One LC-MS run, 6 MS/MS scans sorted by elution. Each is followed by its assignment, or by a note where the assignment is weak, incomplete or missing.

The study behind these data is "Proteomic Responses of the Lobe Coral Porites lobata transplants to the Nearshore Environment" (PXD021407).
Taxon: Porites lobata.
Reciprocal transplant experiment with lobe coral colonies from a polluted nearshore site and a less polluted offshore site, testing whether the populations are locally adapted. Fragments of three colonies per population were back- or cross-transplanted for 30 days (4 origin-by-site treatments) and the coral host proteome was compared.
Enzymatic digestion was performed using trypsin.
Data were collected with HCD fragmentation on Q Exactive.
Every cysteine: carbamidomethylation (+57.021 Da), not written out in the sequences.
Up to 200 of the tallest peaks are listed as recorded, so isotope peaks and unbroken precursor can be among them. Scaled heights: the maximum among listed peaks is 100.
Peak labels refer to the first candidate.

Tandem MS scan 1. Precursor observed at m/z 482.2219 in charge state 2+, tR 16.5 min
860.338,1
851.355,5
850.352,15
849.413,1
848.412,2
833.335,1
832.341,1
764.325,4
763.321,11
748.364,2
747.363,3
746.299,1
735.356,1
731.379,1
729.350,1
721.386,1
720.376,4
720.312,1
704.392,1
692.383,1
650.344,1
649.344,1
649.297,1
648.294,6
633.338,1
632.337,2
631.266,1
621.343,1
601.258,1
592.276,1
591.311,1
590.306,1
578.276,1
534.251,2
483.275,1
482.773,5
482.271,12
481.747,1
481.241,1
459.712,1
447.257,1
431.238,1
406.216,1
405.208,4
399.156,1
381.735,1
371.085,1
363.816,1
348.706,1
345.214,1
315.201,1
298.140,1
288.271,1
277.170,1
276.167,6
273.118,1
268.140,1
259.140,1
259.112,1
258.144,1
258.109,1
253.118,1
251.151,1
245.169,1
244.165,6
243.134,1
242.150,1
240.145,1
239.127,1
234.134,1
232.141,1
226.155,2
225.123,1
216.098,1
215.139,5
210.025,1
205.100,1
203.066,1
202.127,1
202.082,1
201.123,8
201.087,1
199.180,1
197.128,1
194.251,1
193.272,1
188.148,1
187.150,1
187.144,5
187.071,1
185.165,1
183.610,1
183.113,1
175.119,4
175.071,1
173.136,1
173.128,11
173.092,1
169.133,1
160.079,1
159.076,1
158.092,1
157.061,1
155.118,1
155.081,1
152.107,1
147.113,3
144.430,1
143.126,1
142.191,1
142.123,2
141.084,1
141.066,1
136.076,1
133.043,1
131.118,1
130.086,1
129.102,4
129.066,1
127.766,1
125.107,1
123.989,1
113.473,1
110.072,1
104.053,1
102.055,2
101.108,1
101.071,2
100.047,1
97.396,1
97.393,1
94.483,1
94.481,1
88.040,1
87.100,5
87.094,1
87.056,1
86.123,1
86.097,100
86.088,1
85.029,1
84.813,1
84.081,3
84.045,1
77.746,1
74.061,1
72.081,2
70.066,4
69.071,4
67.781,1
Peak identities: 175.119 y1+ +R, 276.167 y2+ +T, 405.208 y3+ +E, 534.251 y4+ +E, 648.294 y5+ +N, 763.321 y6+ +D, 850.352 y7+ +S, 201.123 b2+ +IS, 158.092 y1-NH3+, 259.140 y2-NH3+, 631.266 y5-NH3+, 746.299 y6-NH3+, 832.341 y7-H2O+, 183.113 b2-H2O+, 298.140 b3-H2O+, 173.128 a2+, 175.071 SD-CO internal, 203.066 SD internal, 74.061 T immonium, 84.045 E-H2O immonium, 86.097 L/I immonium, 87.056 N immonium, 88.040 D immonium, 102.055 E immonium, 202.127 b2+ M+1, 277.170 y2+ M+1, 649.297 y5+ M+1, 764.325 y6+ M+1, 851.355 y7+ M+1
Peptide: ISDNEETR
Probability: 99%
Theoretical neutral mass: 962.4305 Da | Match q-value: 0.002 | Neutral mass: 962.429 Da | Termini: one end was not made by the enzyme

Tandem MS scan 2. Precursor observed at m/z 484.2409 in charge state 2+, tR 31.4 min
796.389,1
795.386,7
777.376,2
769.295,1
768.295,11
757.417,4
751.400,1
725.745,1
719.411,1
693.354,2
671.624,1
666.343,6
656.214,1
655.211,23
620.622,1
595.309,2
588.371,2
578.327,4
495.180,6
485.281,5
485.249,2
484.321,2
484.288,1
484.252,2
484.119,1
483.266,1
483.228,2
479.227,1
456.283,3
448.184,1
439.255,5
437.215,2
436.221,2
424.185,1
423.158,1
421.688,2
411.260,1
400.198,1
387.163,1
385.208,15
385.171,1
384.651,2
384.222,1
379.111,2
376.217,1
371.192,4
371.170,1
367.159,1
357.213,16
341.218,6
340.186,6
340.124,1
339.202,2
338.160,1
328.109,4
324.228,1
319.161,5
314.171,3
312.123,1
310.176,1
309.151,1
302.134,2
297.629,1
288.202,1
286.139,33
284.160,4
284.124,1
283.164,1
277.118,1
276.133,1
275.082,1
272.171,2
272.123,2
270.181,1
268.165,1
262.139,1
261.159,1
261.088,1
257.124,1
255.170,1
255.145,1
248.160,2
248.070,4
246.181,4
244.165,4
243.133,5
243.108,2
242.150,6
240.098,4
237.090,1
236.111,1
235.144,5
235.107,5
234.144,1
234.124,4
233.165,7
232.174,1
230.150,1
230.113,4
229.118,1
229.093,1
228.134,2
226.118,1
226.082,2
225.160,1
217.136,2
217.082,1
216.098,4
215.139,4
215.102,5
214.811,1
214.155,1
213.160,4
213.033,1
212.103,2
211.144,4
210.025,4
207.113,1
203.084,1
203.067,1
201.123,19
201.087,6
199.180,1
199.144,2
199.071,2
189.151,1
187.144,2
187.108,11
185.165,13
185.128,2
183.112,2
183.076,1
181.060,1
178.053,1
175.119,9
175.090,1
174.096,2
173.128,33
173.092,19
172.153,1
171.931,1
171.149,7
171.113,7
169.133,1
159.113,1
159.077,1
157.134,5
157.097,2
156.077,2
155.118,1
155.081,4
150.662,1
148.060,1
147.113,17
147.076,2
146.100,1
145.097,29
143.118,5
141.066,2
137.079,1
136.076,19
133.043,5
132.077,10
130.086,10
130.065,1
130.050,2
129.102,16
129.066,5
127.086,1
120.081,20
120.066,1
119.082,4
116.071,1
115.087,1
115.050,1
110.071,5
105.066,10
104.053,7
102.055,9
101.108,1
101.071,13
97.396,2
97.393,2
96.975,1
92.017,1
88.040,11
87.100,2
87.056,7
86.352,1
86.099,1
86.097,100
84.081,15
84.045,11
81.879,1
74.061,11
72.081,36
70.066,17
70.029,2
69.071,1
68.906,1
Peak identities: 147.113 y1+ +K, 262.139 y2+ +D, 319.161 y3+ +G, 595.309 y5+ +YL, 666.343 y6+ +A, 795.386 y7+ +E, 173.092 b2+ +TA, 302.134 b3+ +E, 129.102 y1-H2O+, 130.086 y1-NH3+, 777.376 y7-H2O+, 155.081 b2-H2O+, 284.124 b3-H2O+, 74.061 a1+, 145.097 a2+, 272.123 AEA internal, 286.139 LGD internal, 84.045 E-H2O immonium, 84.081 K-NH3 immonium, 86.097 L/I immonium, 88.040 D immonium, 101.108 K immonium, 102.055 E immonium, 136.076 Y immonium, 137.079 Y immonium M+1, 146.100 a2+ M+1, 174.096 b2+ M+1, 796.389 y7+ M+1
Peptide: TAEAYLGDK
Probability: 70%
Neutral mass: 966.467 Da

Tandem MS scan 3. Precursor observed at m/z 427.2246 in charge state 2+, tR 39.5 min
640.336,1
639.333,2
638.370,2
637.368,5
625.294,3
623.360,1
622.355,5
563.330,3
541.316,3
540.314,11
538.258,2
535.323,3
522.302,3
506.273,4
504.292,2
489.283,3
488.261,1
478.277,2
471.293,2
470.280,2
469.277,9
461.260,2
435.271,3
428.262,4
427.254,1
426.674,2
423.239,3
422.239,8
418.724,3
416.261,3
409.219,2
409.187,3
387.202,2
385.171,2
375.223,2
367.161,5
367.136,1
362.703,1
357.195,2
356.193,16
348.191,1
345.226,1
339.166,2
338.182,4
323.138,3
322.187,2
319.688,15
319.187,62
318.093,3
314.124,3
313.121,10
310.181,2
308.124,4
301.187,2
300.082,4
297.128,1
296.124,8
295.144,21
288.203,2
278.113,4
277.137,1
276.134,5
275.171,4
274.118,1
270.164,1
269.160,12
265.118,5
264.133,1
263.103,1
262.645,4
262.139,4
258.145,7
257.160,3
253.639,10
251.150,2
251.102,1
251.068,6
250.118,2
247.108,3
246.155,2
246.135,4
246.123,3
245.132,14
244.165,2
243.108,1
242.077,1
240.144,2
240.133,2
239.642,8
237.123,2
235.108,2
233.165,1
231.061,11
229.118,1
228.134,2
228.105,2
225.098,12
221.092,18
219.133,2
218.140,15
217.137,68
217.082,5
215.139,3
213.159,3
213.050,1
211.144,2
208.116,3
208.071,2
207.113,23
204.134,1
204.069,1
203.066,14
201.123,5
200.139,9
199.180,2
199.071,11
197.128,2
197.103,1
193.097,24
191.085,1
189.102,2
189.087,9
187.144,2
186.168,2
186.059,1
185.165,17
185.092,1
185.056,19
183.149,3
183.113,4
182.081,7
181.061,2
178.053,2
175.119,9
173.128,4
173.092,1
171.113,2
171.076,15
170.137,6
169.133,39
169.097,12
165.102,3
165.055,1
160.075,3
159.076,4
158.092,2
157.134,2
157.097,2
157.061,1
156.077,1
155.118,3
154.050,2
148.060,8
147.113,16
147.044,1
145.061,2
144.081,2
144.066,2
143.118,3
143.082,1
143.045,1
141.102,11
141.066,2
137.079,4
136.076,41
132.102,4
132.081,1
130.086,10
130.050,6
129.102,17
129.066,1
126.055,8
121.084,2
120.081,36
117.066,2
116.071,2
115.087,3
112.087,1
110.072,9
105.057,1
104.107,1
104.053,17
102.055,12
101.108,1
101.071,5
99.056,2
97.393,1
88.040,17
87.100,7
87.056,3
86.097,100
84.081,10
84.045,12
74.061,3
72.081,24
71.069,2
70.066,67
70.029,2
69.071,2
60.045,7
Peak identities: 132.102 y1+ +L, 269.160 y2+ +H, 356.193 y3+ +S, 469.277 y4+ +I, 540.314 y5+ +A, 637.368 y6+ +P, 319.187 y6++, 362.703 y7++ +S, 217.082 b2+ +ES, 385.171 b4+ +PA, 251.150 y2-H2O+, 338.182 y3-H2O+, 522.302 y5-H2O+, 310.181 y6-H2O++, 199.071 b2-H2O+, 296.124 b3-H2O+, 367.161 b4-H2O+, 102.055 a1+, 189.087 a2+, 409.219 AISH internal, 506.273 PAISH internal, 60.045 S immonium, 70.066 P immonium, 84.045 E-H2O immonium, 86.097 L/I immonium, 110.072 H immonium, 71.069 P immonium M+1, 87.100 L/I immonium M+1, 270.164 y2+ M+1, 297.128 b3-H2O+ M+1, 319.688 y6++ M+1, 357.195 y3+ M+1, 470.280 y4+ M+1, 541.316 y5+ M+1, 638.370 y6+ M+1
Peptide: ESPAISHL
Probability: 99%
Theoretical neutral mass: 852.4341 Da | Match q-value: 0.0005 | Neutral mass: 852.435 Da | Termini: one end was not made by the enzyme

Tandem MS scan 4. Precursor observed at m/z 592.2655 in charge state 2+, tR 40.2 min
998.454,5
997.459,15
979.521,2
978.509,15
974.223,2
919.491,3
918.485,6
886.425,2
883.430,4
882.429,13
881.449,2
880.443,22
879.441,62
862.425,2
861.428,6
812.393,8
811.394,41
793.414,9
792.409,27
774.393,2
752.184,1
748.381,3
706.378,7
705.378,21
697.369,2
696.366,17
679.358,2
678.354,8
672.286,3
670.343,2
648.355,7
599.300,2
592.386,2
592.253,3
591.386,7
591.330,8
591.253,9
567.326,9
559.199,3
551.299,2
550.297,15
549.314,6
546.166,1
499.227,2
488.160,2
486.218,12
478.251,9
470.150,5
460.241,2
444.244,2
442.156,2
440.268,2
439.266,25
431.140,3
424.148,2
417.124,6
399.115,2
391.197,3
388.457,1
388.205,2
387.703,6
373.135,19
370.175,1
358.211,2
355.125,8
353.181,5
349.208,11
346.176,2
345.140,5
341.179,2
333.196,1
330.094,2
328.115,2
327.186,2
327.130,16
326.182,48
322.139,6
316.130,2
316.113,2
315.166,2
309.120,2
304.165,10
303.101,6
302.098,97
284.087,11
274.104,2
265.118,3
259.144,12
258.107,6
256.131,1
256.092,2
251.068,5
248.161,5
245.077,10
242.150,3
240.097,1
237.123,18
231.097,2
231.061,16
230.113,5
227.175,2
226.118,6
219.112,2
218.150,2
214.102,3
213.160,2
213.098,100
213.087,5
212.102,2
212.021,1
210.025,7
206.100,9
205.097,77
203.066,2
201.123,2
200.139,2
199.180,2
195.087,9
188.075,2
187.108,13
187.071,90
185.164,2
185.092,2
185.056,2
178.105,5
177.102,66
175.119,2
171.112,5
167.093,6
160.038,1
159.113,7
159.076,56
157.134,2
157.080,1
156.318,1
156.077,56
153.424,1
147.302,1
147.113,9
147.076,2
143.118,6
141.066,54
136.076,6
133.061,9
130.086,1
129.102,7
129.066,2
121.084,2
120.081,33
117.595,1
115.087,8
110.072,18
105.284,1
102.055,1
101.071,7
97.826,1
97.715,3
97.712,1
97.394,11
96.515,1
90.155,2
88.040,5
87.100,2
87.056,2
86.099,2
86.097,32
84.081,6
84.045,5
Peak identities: 156.077 y1+ +H, 213.098 y2+ +G, 326.182 y3+ +L, 439.266 y4+ +L, 567.326 y5+ +Q, 696.366 y6+ +E, 811.394 y7+ +D, 882.429 y8+ +A, 997.459 y9+ +D, 187.071 b2+ +AD, 302.098 b3+ +D, 373.135 b4+ +A, 488.160 b5+ +D, 195.087 y2-H2O+, 550.297 y5-NH3+, 678.354 y6-H2O+, 284.087 b3-H2O+, 355.125 b4-H2O+, 470.150 b5-H2O+, 159.076 a2+, 274.104 a3+, 345.140 a4+, 143.118 LG-CO internal, 171.112 LG internal, 199.180 LL-CO internal, 203.066 DD-CO internal, 227.175 LL internal, 230.113 EQ-CO internal, 231.061 DD internal, 240.097 EQ-H2O internal, 242.150 QL internal, 245.077 DE internal, 258.107 EQ internal, 316.113 ADE internal, 417.124 DDAD internal, 431.140 DADE internal, 486.218 DEQL internal, 84.045 E-H2O immonium, 86.097 L/I immonium, 88.040 D immonium, 101.071 Q immonium, 102.055 E immonium, 110.072 H immonium, 87.100 L/I immonium M+1, 157.080 y1+ M+1, 188.075 b2+ M+1, 214.102 y2+ M+1, 303.101 b3+ M+1, 327.186 y3+ M+1, 440.268 y4+ M+1, 551.299 y5-NH3+ M+1, 679.358 y6-H2O+ M+1, 697.369 y6+ M+1, 812.393 y7+ M+1, 883.430 y8+ M+1, 998.454 y9+ M+1
Peptide: ADDADEQLLGH
Probability: 99%
Theoretical neutral mass: 1182.5153 Da | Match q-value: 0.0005 | Neutral mass: 1182.516 Da | Termini: one end was not made by the enzyme

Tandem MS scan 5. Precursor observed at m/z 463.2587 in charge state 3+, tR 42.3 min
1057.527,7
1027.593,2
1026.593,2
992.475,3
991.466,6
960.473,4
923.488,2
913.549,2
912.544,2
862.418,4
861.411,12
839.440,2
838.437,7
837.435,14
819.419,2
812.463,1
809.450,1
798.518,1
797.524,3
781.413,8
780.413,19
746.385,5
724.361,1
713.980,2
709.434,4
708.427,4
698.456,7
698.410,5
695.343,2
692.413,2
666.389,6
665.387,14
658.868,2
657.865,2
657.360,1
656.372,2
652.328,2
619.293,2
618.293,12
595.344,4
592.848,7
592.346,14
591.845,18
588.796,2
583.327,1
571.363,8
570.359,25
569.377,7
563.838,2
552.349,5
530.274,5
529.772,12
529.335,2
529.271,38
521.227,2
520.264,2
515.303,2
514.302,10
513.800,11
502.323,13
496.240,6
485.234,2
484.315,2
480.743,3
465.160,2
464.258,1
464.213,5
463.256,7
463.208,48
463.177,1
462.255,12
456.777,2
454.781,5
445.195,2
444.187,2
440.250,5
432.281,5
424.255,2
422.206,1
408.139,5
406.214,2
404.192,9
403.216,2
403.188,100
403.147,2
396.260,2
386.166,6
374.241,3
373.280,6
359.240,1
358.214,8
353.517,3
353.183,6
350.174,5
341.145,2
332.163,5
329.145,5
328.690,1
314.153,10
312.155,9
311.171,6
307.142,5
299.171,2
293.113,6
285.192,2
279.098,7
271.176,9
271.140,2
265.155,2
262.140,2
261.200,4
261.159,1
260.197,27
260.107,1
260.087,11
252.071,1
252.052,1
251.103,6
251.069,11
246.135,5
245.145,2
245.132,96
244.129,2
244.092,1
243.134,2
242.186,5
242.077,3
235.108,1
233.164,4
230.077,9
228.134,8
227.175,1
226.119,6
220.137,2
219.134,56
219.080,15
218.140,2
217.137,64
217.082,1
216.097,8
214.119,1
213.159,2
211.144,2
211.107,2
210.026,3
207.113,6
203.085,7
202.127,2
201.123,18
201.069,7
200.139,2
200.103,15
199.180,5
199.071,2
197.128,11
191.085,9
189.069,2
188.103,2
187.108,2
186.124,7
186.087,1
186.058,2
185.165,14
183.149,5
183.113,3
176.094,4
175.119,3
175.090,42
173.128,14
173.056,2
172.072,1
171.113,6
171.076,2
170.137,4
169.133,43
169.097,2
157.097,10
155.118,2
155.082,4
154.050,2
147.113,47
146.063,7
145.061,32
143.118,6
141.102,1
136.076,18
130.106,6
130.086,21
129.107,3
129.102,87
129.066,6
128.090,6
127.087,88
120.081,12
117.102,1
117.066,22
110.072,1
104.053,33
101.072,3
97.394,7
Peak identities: 147.113 y1+ +K, 260.197 y2+ +I, 374.241 y3+ +N, 570.359 y5+ +PV, 698.456 y6+ +K, 797.524 y7+ +V, 912.544 y8+ +D, 456.777 y8++, 1026.593 y9+ +N, 513.800 y9++, 591.845 y11++ +GV, 657.360 y12++ +M, 203.085 b2+ +AM, 260.107 b3+ +G, 129.102 y1-H2O+, 130.086 y1-NH3+, 242.186 y2-H2O+, 583.327 y11-NH3++, 175.090 a2+, 462.255 precursor+++, 104.053 M immonium, 130.106 y1-H2O+ M+1, 176.094 a2+ M+1, 261.200 y2+ M+1, 514.302 y9++ M+1, 571.363 y5+ M+1, 592.346 y11++ M+1, 592.848 y11++ M+2, 657.865 y12++ M+1, 913.549 y8+ M+1, 1027.593 y9+ M+1
Peptide: AMGVNDVKPVNIK isolated at M+3
Probability: 90%
Theoretical neutral mass: 1383.7544 Da | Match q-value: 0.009 | Neutral mass: 1386.754 Da (M+3 peak)

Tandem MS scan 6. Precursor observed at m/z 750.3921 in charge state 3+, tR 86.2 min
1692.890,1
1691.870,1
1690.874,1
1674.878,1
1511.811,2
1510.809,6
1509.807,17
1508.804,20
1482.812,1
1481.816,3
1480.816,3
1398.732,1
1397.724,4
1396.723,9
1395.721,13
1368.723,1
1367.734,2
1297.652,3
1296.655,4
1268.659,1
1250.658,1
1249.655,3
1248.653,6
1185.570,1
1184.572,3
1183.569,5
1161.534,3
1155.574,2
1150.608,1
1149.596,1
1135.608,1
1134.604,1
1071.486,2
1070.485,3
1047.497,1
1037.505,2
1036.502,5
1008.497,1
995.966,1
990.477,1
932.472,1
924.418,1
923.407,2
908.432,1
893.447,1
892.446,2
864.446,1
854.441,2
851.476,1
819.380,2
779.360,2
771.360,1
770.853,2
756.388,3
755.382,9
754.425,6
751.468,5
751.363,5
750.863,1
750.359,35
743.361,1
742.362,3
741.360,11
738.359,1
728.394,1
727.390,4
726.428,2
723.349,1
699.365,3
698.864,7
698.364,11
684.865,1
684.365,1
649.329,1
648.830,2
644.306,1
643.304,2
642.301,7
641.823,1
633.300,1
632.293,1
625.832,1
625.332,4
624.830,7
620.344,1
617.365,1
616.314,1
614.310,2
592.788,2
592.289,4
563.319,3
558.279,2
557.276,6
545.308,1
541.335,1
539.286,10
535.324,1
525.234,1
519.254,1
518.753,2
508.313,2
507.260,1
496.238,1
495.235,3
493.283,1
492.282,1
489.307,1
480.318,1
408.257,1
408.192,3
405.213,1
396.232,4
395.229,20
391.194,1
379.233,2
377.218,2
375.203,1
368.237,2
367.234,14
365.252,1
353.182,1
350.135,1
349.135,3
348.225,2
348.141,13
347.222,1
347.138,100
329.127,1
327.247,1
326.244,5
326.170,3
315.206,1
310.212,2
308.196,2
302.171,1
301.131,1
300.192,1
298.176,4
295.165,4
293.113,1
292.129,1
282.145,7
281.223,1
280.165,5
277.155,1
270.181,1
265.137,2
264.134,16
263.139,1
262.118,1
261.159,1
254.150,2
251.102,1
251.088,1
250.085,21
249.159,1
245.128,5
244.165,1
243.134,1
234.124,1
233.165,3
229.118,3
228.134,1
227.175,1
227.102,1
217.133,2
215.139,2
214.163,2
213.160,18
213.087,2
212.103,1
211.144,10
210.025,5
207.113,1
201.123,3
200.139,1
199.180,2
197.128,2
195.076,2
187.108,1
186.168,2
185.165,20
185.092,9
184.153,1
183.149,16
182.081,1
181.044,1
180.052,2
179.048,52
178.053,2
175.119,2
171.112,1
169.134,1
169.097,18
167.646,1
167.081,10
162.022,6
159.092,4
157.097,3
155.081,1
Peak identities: 179.048 y1+ +C, 250.085 y2+ +A, 347.138 y3+ +P, 557.276 y5+ +PL, 741.360 y7+ +PS, 854.441 y8+ +I, 213.160 b2+ +VI, 326.244 b3+ +I, 489.307 b4+ +Y, 617.365 b5+ +Q, 754.425 b6+ +H, 851.476 b7+ +P, 1134.604 b9+ +PW, 1248.653 b10+ +N, 624.830 b10++, 1395.721 b11+ +F, 698.364 b11++, 1508.804 b12+ +I, 1692.890 b14+ +PS, 329.127 y3-H2O+, 723.349 y7-H2O+, 616.314 b10-NH3++, 1674.878 b14-H2O+, 185.165 a2+, 726.428 a6+, 1367.734 a11+, 1480.816 a12+, 157.097 PS-CO internal, 167.081 PS-H2O internal, 169.097 PA internal, 183.149 IP-CO internal, 185.092 PS internal, 199.180 II-CO internal, 211.144 IP internal, 227.175 II internal, 233.165 FI-CO internal, 234.124 NF-CO internal, 249.159 IY-CO internal, 261.159 FI internal, 262.118 NF internal, 264.134 YQ-CO internal, 277.155 IY internal, 280.165 IPS-H2O internal, 282.145 PSP internal, 292.129 YQ internal, 298.176 IPS internal, 301.131 WN internal, 308.196 PLP internal, 375.203 NFI internal, 379.233 PLPA internal, 395.229 IPSP internal, 405.213 IYQ internal, 492.282 PSPLP internal, 495.235 PPWN internal, 563.319 PSPLPA internal, 642.301 PPWNF internal, 755.382 PPWNFI internal, 159.092 W immonium, 180.052 y1+ M+1, 184.153 IP-CO internal M+1, 186.168 a2+ M+1, 214.163 b2+ M+1, 251.088 y2+ M+1, 265.137 YQ-CO internal M+1, 327.247 b3+ M+1, 348.141 y3+ M+1, 396.232 IPSP internal M+1, 496.238 PPWN internal M+1, 558.279 y5+ M+1, 625.332 b10++ M+1, 625.832 b10++ M+2, 643.304 PPWNF internal M+1, 644.306 PPWNF internal M+2, 698.864 b11++ M+1, 699.365 b11++ M+2, 742.362 y7+ M+1, 743.361 y7+ M+2, 756.388 PPWNFI internal M+1, 1135.608 b9+ M+1, 1249.655 b10+ M+1, 1250.658 b10+ M+2, 1396.723 b11+ M+1, 1397.724 b11+ M+2, 1398.732 b11+ M+3, 1481.816 a12+ M+1, 1482.812 a12+ M+2, 1509.807 b12+ M+1, 1510.809 b12+ M+2, 1511.811 b12+ M+3
Peptide: VIIYQHPPWNFIPSPLPAC
Probability: 99%
Theoretical neutral mass: 2248.1503 Da | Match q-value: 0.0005 | Neutral mass: 2248.154 Da | Termini: one end was not made by the enzyme